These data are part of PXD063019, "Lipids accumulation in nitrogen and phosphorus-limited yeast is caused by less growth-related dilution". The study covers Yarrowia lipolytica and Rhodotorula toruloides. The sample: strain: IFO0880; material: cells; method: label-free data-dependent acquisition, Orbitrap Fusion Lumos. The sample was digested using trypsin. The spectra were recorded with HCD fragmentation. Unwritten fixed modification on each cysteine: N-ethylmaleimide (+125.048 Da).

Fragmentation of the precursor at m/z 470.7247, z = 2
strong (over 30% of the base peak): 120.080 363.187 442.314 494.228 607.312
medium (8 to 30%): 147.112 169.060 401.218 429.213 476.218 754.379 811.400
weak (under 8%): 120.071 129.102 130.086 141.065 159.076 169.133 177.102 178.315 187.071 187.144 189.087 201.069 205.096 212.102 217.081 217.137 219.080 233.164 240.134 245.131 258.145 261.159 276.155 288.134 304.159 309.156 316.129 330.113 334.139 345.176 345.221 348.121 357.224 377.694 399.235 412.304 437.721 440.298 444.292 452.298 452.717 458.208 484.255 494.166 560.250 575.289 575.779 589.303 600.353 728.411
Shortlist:
1. EGFLMSEK	near certain
Chemical formula: C41H65N9O14S
Precursor mass error: -2.5 ppm
Matched intensity: 78%
Backbone bonds with an ion: 7 of 7
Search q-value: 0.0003
Fragment ions: y1 147.112; y2 276.155; y3 363.187; y4 494.228; y5 607.312; y5^2 304.159; y6 754.379; y6^2 377.694; y7 811.400; b2 187.071; b3 334.139; y1-H2O 129.102; y1-NH3 130.086; y2-H2O 258.145; y3-H2O 345.176; y4-H2O 476.218; y5-H2O 589.303; b2-H2O 169.060; b3-H2O 316.129; b4-H2O 429.213; b5-H2O 560.250; a2 159.076; int GF-CO 177.102; int SE-CO 189.087; int MS-H2O 201.069; int GF 205.096; int SE 217.081; int LM-CO 217.137; int MS 219.080; int FL-CO 233.164; int LM 245.131; int FL 261.159; int MSE-H2O 330.113; int MSE 348.121; imm. F 120.080